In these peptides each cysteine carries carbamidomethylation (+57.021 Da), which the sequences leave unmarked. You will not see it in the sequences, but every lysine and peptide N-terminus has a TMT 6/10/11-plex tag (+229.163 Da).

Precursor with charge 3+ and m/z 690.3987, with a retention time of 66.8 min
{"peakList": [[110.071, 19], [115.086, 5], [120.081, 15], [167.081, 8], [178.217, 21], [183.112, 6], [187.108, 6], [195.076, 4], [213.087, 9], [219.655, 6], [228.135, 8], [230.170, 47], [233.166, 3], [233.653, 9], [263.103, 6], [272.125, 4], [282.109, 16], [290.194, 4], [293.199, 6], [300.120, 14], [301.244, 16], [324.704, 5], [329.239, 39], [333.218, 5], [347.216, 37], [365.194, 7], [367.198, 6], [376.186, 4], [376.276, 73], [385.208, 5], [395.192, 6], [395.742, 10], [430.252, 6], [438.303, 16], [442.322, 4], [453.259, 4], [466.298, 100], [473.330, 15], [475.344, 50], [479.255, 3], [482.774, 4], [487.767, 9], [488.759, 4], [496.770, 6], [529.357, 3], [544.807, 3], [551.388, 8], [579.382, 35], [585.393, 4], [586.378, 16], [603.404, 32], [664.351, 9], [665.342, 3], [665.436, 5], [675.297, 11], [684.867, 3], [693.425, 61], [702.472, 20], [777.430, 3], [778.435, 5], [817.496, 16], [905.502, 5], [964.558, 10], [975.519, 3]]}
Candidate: VHINPN(deam)SLFDVQVK
Probability correct: 99%
PTMs: deamidation on N6
Calculated monoisotopic mass: 2068.1723 Da
Precursor error: +1.0 ppm
Share of listed intensity explained: 80%
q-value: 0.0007
Measured neutral mass: 2068.174 Da
Order not shown by the fragments: L8-F9
Assigned peaks: imm H 110.071, imm F 120.081, internal PN(deam) 213.087, internal IN 228.135, whole tag 230.170, b2^2+ 233.653, internal FD 263.103, internal PN(deam)S-H2O 282.109, b3^2+ 290.194, internal PN(deam)S 300.120, a1 301.244, b1 329.239, b4^2+ 347.216, internal HIN 365.194, internal LFD 376.186, y1 376.276, b5^2+ 395.742, a2 438.303, b6^2+ 453.259, b2 466.298, y2 475.344, b7-H2O^2+ 487.767, b7^2+ 496.770, a3 551.388, b3 579.382, y3-H2O 585.393, y3-NH3 586.378, y3 603.404, internal PN(deam)SLFD 675.297, b4 693.425, y4 702.472, y5 817.496, b6 905.502, b7-NH3 975.519

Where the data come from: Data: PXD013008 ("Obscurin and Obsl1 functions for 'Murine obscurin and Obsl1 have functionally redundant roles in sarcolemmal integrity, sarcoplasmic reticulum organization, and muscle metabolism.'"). Sample organism: Mus musculus. Enzyme: trypsin. Fragment spectra were generated by HCD and measured on LTQ Orbitrap Elite.